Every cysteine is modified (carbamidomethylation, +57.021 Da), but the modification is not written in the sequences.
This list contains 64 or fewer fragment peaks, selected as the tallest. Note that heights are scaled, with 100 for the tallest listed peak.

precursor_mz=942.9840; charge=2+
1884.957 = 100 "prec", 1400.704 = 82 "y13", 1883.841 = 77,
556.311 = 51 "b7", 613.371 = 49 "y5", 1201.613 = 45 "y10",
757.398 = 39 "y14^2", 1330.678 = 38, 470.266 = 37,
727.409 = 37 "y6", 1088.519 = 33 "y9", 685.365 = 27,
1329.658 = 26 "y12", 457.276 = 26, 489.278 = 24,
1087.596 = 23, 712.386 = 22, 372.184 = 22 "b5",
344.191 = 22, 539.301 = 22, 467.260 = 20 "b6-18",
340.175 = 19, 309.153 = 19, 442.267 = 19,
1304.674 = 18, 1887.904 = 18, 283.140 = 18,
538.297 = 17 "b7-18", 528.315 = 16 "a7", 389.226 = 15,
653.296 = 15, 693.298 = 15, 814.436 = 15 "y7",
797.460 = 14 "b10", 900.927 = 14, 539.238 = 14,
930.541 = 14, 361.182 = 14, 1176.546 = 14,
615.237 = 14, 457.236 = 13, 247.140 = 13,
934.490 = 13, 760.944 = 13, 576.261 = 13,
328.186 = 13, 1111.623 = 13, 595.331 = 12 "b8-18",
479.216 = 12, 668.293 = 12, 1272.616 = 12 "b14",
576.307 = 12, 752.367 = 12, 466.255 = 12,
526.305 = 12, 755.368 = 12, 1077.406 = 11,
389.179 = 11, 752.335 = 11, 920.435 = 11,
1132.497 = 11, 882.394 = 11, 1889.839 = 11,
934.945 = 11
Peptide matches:
1. SAGGVLAGALCNSNPELVR - 90%
Modified residues: only the fixed ones | Bonds covered: 8 of 18 | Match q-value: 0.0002 | Taxon: Homo sapiens | Residues whose order the peaks leave open: S1-V5, G8-A9, C11-N12, P15-R19

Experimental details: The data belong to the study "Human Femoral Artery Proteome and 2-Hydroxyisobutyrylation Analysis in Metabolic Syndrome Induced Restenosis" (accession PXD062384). Derived from Homo sapiens. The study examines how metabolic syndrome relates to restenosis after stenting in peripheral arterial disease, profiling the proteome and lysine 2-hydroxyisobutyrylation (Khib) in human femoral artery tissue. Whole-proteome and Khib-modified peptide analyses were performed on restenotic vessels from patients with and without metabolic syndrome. The peptides come from proteins digested with trypsin. The instrument was timsTOF Pro. Fragments with a clear isotope pattern were recalculated as singly charged ions.